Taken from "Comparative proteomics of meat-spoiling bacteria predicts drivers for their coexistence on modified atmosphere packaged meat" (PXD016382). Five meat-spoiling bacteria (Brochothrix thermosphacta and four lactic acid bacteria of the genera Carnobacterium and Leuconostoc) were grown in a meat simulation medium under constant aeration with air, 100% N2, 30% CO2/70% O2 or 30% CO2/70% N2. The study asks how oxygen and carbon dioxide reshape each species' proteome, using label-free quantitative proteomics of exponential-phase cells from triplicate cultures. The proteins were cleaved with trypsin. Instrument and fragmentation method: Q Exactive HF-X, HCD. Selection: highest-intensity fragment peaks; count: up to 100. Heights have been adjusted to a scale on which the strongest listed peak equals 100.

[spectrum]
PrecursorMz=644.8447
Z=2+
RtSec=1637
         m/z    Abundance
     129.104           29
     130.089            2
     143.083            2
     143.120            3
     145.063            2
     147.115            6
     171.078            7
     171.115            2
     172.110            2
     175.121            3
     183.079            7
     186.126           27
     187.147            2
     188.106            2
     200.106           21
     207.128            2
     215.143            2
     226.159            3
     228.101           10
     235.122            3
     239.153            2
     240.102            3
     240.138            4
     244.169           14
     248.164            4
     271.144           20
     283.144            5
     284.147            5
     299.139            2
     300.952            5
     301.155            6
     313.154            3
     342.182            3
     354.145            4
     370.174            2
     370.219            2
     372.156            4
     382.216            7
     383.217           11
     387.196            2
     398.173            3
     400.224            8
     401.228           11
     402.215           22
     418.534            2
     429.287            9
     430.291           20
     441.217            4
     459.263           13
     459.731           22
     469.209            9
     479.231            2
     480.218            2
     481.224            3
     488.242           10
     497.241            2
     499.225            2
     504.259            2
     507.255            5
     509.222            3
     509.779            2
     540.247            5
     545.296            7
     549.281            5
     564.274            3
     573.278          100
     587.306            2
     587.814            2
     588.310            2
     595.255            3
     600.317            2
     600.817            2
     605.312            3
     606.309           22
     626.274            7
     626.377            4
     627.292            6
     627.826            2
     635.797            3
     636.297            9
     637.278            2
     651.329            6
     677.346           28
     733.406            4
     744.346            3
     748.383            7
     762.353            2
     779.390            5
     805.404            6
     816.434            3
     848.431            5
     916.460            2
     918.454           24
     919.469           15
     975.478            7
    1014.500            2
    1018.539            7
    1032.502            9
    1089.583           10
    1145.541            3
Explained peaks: 147.115 -> y1 +K, 248.164 -> y2 +T, 605.312 -> y5 +NGW, 733.406 -> y6 +K, 848.431 -> y7 +D, 919.469 -> y8 +A, 1018.539 -> y9 +V, 509.779 -> y9++, 1089.583 -> y10 +A, 545.296 -> y10++, 200.106 -> b2 +AQ, 271.144 -> b3 +A, 129.104 -> y1-H2O, 130.089 -> y1-NH3, 587.306 -> y5-H2O, 600.317 -> y11-H2O++, 600.817 -> y11-NH3++, 183.079 -> b2-NH3, 172.110 -> a2
Best hit: AQAVADKNGWTK
Confidence: high
Close rivals: none
Formula: C56H89N17O18
Theoretical neutral mass: 1287.6571 Da
Precursor mass error: +13.7 ppm
Share of listed intensity explained: 20%
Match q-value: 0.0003
Protein: Aldo/keto reductase (RAK27_17300, A0AAW9K0N8)
Protein positions: 169-180
Order taken from the database: A1-Q2, N8-W10